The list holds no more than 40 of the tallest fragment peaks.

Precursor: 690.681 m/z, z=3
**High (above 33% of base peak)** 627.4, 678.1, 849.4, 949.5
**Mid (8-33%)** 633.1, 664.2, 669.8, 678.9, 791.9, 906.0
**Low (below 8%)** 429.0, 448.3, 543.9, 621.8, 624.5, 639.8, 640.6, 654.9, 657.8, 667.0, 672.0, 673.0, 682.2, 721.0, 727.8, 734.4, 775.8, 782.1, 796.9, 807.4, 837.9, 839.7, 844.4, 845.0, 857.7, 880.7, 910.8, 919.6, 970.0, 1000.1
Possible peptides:
1. ATSIDDLLETIEEHRDGR 0.99
Modifications: none; Elemental formula: C85H140N26O34; Theoretical neutral mass: 2069.0025 Da; Cleavages seen: 7 of 17; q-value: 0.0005; Taxon: Trichococcus patagoniensis; Order not fixed by the main ion series: L8-R18
Identified fragments: {"678.1": "y11 2+", "734.4": "y12 2+", "791.9": "y13 2+", "849.4": "y14 2+", "906.0": "y15 2+", "949.5": "y16 2+", "1000.1": "y17 2+"}

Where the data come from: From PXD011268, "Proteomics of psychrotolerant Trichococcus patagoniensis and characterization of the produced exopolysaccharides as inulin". Sample from Trichococcus patagoniensis. Experimental condition: strain: DSM 18806T; material: cells; treatment: growth at 0 °C; extract: French press lysate, in-gel tryptic digest; fraction: gel slice c. For digestion, trypsin was used. Peptides were fragmented with CID and the spectra were recorded on LTQ Orbitrap. Expect fragment mass errors of up to 0.5 m/z.